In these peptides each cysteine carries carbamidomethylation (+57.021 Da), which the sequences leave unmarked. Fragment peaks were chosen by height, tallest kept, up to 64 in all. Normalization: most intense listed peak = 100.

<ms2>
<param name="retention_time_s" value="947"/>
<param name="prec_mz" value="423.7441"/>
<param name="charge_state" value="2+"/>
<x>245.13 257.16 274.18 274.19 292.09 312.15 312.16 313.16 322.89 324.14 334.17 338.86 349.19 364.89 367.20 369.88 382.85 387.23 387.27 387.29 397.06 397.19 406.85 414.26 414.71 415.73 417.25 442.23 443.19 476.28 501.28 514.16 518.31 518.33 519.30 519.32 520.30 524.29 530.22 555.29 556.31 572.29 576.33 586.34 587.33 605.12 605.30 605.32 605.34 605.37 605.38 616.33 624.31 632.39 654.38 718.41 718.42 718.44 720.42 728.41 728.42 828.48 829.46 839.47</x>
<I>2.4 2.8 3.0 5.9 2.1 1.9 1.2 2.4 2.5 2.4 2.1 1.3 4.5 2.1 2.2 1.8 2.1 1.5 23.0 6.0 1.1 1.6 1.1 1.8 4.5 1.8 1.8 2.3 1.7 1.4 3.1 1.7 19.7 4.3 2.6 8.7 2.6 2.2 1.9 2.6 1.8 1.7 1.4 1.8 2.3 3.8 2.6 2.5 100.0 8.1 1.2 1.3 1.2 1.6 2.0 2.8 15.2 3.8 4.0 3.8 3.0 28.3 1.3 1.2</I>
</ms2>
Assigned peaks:
y2	274.19
y3	387.27
y4	518.31
y5	605.34
y6	718.42
y4-17	501.28
y5-18	587.33
b3-17	312.16
b4-17	443.19
b5-18	555.29
Best hit: QLSMIVR
Assignment confidence: 99%
Monoisotopic mass: 845.4793 Da
Explained intensity: 52%
Bond coverage: 5 of 6
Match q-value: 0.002
Protein match: UrcA family protein (CCNA_03896, A0A0H3IA78)
Species: Caulobacter vibrioides

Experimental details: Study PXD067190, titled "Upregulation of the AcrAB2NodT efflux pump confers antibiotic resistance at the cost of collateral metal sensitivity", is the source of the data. organism=Caulobacter vibrioides. Recorded for this sample: material: whole cells (total protein fraction). Protein digestion was performed with trypsin. What were the spectra measured on? timsTOF Pro.